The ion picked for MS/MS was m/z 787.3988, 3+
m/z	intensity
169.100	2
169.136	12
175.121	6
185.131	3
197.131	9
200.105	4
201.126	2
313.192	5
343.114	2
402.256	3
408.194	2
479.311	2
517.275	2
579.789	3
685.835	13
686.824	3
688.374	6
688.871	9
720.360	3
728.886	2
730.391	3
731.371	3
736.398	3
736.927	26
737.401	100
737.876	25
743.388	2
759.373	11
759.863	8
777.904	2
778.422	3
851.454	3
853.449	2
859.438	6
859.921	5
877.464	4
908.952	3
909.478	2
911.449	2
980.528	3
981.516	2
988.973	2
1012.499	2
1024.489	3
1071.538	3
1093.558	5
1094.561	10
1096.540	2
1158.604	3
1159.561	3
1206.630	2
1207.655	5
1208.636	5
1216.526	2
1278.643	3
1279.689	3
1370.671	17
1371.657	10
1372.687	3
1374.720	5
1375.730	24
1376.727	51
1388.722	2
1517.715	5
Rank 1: IAQAC(cam)VSIFPDSGHFNVDNIR
Confidence: 99%
Could also be: none in contention
PTMs: carbamidomethylation on C5 | Elemental formula: C103H158N30O32S | Calculated mass: 2359.1379 Da | Precursor mass error: +15.5 ppm | Matched intensity: 19% | Bond coverage: 13 of 20 | Taxon: Homo sapiens | Precursor neutral mass: 2359.175 Da | Cleavage: one end was not made by the enzyme | Stretches of unproven order: I1-A2, V6-I8, P10-D11, G13-H14, N16-V17, N19-I20
Peak labels:
- y1, 175.12
- y3, 402.26
- y4, 517.28
- y6, 730.39
- y7, 877.46
- y9, 1071.54
- y10(2+), 579.79
- y12, 1370.67
- y12(2+), 685.84
- y13, 1517.72
- y13(2+), 759.37
- y16(2+), 908.95
- y17(2+), 988.97
- y18(2+), 1024.49
- b2, 185.13
- b3, 313.19
- y7-18, 859.44

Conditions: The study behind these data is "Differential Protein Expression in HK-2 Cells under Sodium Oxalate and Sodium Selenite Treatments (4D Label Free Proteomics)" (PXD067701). The biological material was derived from Homo sapiens. The sample: strain: HK-2; material: cells. The enzyme used for digestion was trypsin. The measurements used Q Exactive as the mass spectrometer and HCD for fragmentation.